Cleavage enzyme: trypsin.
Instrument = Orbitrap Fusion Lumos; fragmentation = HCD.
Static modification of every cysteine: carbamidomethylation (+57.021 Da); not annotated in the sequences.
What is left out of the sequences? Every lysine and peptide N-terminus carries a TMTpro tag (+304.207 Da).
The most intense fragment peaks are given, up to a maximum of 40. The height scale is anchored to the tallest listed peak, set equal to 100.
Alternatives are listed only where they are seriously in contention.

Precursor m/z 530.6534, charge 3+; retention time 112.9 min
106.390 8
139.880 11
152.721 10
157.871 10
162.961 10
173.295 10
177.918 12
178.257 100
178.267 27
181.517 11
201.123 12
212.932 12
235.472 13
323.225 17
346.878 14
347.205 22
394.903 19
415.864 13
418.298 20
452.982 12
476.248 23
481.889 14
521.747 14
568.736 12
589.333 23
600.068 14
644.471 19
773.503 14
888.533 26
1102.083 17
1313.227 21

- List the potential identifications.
  IIIEDLLEATR (firm)

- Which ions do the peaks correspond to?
  y3	347.205
b1	418.298
y4	476.248
y5	589.333
b3	644.471
b4	773.503
b5	888.533

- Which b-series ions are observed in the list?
  b1, b3, b4 and b5.

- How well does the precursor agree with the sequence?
  The error is +1.4 ppm, given a calculated m/z of 530.6526.

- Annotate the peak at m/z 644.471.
  Peak m/z 644.471 -> b3: the first 3 residues (III), charge 1+.

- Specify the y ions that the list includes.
  y3, y4 and y5.